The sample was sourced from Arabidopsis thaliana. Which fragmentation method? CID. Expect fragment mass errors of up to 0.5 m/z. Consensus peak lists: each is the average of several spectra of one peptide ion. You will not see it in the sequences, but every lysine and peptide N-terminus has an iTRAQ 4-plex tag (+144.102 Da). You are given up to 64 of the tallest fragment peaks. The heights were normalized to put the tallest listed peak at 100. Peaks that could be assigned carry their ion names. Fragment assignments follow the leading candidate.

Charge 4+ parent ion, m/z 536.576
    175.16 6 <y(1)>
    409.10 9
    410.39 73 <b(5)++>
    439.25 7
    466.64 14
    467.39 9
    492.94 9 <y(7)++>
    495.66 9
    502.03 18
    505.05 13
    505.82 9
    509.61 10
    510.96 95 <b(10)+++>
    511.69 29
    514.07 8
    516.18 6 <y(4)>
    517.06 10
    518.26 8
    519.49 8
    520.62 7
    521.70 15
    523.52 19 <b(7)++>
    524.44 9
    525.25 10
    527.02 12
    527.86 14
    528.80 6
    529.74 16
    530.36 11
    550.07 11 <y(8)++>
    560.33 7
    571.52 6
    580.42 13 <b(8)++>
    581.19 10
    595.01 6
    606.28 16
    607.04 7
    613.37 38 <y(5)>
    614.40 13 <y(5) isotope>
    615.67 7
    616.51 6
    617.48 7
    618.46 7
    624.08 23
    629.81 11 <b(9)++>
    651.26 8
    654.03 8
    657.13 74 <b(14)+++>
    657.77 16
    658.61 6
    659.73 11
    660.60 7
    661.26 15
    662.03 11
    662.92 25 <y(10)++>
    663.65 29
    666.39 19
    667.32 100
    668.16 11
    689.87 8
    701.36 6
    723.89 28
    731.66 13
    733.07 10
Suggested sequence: ESAKDIINVKPLIDR, confident, 99%
From protein: Oxygen-evolving enhancer protein 3-1, chloroplastic (PSBQ1, Q9XFT3)
Location: 129-143
Taxon: Arabidopsis thaliana